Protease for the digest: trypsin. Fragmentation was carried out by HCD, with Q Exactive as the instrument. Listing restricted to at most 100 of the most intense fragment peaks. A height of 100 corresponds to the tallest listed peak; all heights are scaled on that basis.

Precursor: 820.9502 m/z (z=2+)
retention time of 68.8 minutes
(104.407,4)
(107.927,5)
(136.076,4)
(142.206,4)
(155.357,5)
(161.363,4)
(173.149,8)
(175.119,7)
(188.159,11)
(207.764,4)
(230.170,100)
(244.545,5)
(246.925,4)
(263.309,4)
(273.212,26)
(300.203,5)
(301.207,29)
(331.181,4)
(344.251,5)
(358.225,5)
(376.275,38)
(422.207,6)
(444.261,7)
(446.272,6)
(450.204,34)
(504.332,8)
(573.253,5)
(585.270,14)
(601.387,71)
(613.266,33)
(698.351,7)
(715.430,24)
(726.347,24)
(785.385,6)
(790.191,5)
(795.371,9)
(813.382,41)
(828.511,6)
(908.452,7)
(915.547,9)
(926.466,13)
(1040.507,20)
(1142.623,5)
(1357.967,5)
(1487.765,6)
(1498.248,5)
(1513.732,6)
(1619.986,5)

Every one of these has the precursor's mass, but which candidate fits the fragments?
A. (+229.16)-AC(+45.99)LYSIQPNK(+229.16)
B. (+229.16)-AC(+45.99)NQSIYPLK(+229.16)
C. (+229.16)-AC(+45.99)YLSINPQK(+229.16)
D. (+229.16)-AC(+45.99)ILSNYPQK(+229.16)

The answer is C. Matched b and y ion counts: 9 for A, 3 for B, 13 for C and 6 for D.

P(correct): 0.99
Peak identities: 376.275 y1 +K(+229.16); 504.332 y2 +Q; 601.387 y3 +P; 715.430 y4 +N; 828.511 y5 +I; 915.547 y6 +S; 301.207 b1 +(+229.16)-A; 450.204 b2 +C(+45.99); 613.266 b3 +Y; 726.347 b4 +L; 813.382 b5 +S; 926.466 b6 +I; 1040.507 b7 +N; 795.371 b5-H2O; 908.452 b6-H2O; 273.212 a1; 422.207 a2; 585.270 a3; 698.351 a4; 785.385 a5; 136.076 Y immonium; 230.170 tag ion